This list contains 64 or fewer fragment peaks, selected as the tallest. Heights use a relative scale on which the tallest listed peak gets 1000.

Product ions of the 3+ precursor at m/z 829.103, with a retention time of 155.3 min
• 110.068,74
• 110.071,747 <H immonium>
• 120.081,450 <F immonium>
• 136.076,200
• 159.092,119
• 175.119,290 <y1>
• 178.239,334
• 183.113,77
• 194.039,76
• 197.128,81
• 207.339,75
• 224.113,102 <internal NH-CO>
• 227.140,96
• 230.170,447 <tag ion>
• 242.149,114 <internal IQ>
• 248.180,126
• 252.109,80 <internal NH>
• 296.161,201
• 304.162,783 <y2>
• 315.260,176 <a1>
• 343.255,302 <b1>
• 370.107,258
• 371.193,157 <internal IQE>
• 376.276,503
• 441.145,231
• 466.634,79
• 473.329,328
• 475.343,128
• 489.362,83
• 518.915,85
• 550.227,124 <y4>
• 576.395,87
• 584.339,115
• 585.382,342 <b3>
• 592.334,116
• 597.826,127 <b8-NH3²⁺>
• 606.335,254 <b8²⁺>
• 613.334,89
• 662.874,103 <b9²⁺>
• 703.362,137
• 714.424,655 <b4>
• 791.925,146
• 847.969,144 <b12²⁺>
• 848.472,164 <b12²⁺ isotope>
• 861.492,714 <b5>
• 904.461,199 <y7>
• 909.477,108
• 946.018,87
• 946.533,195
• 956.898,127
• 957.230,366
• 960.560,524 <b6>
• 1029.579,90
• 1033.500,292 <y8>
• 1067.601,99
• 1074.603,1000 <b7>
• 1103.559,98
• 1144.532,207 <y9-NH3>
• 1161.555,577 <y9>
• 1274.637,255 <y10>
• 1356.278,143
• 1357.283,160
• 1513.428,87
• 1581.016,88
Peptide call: [TMT6plex]-LLEEFVNHIQELQIMDER
Estimated probability: 99%
Other candidates: none in contention
Modifications: a TMT 6/10/11-plex tag on the N-terminus | Elemental formula: C107[13C]4H178N27[15N]O34S | Calculated monoisotopic mass: 2484.2886 Da | Explained intensity: 63% | Backbone bonds with an ion: 14 of 17 | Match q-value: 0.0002 | Measured neutral mass: 2484.287 Da

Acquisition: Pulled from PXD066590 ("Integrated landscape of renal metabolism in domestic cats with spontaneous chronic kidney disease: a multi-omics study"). The sample was prepared from Felis catus. Recorded for this sample: material: kidney medulla. The digest was prepared with trypsin. What were the spectra measured on? Orbitrap Fusion Lumos.